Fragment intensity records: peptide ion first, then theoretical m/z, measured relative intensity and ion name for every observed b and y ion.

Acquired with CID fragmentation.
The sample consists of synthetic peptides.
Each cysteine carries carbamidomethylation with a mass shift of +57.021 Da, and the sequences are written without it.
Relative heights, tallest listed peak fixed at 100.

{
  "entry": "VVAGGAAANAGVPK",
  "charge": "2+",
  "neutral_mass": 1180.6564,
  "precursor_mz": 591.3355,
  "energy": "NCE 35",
  "mass": [199.144,244.166,270.181,327.203,343.234,364.208,384.224,400.255,428.238,455.261,471.293,492.267,526.298,541.801,585.336,597.336,656.373,711.378,727.410,782.416,798.447,839.437,855.468,912.490,938.505,983.527,1035.558,1082.595],
  "h": [8,67,4,3,12,1,3,5,1,12,5,33,16,3,7,1,30,3,35,4,9,15,12,18,100,46,1,1],
  "ion": ["b2","y2","b3","b4","y3","y8 2+","b5","y4","y10 2+","b6","y5","y12 2+","b7","y13 2+","y6","b8","y7","b9","y8","b10","y9","b11","y10","y11","b12","y12","b13","y13"]
}

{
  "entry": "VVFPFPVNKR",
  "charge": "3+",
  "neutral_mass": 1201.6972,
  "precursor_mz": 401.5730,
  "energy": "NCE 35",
  "mass": [175.119,199.144,209.132,303.214,307.193,346.213,380.727,417.257,429.253,443.265,502.787,514.800,516.325,552.322,590.334,613.378,687.386,760.446,857.499,1004.568],
  "h": [1,10,1,1,1,2,1,1,9,1,100,1,1,3,1,1,1,1,1,1],
  "ion": ["y1","b2","y3 2+","y2","y5 2+","b3","y6 2+","y3","y7 2+","b4","y8 2+","b9 2+","y4","y9 2+","b5","y5","b6","y6","y7","y8"]
}

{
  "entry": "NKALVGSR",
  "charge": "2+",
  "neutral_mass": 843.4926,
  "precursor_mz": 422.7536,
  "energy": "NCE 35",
  "mass": [175.119,214.137,243.145,262.151,266.166,292.182,301.685,314.182,319.172,335.698,365.732,418.241,427.266,526.335,531.325,583.356,602.362,670.388,730.457],
  "h": [5,1,24,2,1,1,2,22,19,2,16,19,3,11,57,1,100,2,1],
  "ion": ["y1","b4 2+","b2","y2","y5 2+","b6 2+","y6 2+","b3","y3","b7 2+","y7 2+","y4","b4","b5","y5","b6","y6","b7","y7"]
}

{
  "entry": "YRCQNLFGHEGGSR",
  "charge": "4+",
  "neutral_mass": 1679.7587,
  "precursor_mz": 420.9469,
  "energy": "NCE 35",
  "mass": [131.579,160.589,175.119,188.601,214.770,240.605,253.122,262.151,282.800,304.634,319.172,320.495,321.651,350.162,358.509,361.656,376.194,392.850,401.195,423.696,435.865,454.539,454.872,480.202,480.238,491.732,505.237,506.572,520.243,537.260,588.772,601.289,608.261,642.295,653.293,681.304,681.804,699.317,710.315,722.304,753.831,759.355,835.388,846.385,1039.478],
  "h": [1,1,2,1,1,1,1,1,7,10,3,16,64,100,3,32,37,2,28,6,2,5,8,51,51,7,37,13,1,25,2,1,7,3,1,1,1,2,1,9,1,1,1,1,1],
  "ion": ["y2 2+","b2 2+","y1","y4 2+","y6 3+","b3 2+","y5 2+","y2","y8 3+","b4 2+","y3","y9 3+","y6 2+","y7 2+","y10 3+","b5 2+","y4","b9 3+","y11 3+","y8 2+","b10 3+","y12 3+","b11 3+","b3","y9 2+","b7 2+","y5","y13 3+","b8 2+","y10 2+","b9 2+","y11 2+","b4","y6","b10 2+","y12 2+","b11 2+","y7","b12 2+","b5","b13 2+","y13 2+","b6","y8","b8"]
}